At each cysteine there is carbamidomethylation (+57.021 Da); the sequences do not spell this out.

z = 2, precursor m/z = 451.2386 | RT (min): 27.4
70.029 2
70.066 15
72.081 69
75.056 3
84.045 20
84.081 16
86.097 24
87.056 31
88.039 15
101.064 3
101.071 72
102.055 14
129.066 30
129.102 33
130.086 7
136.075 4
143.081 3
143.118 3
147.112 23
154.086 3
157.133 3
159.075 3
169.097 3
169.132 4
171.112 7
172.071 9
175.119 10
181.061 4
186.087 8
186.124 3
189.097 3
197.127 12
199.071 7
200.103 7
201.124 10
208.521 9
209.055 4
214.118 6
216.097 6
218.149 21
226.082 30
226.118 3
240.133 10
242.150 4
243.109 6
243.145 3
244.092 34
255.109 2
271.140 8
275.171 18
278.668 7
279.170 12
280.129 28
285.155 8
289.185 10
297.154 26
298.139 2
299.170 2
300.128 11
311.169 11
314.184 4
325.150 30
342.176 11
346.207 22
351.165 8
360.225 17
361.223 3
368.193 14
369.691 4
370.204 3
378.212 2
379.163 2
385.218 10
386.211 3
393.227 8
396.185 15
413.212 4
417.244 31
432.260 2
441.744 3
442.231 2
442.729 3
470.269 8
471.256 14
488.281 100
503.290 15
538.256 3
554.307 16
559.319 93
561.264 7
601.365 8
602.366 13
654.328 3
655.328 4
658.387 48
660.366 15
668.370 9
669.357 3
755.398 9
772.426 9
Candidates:
  ENVAAAAGAK (confidence 99%)
PTMs: none | Formula: C37H64N12O14 | Theoretical neutral mass: 900.4665 Da | Share of listed intensity explained: 64% | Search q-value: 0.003 | Source protein: Aspartate--tRNA(Asp/Asn) ligase (aspS, A0A9R0U866) | Location: 369-378 | Protein's organism: Amycolatopsis mediterranei
Fragment matches: 147.112: y1 +K | 218.149: y2 +A | 275.171: y3 +G | 346.207: y4 +A | 417.244: y5 +A | 488.281: y6 +A | 559.319: y7 +A | 658.387: y8 +V | 772.426: y9 +N | 244.092: b2 +EN | 129.102: y1-H2O | 130.086: y1-NH3 | 201.124: y2-NH3 | 471.256: y6-NH3 | 755.398: y9-NH3 | 226.082: b2-H2O | 325.150: b3-H2O | 396.185: b4-H2O | 538.256: b6-H2O | 102.055: a1 | 216.097: a2 | 442.231: p-H2O++ | 442.729: p-NH3++ | 101.071: int(AG-CO) | 129.066: int(AG) | 143.081: int(AA) | 143.118: int(VA-CO) | 171.112: int(VA) | 186.124: int(NV-CO) | 200.103: int(AAG) | 214.118: int(NV) | 242.150: int(VAA) | 271.140: int(AAAG) | 285.155: int(NVA) | 72.081: immonium V | 84.045: immonium E-H2O | 84.081: immonium K-NH3 | 87.056: immonium N

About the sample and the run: Sample from Amycolatopsis mediterranei S699. Experimental condition: material: cells. Digestion was done with trypsin. Run on Q Exactive.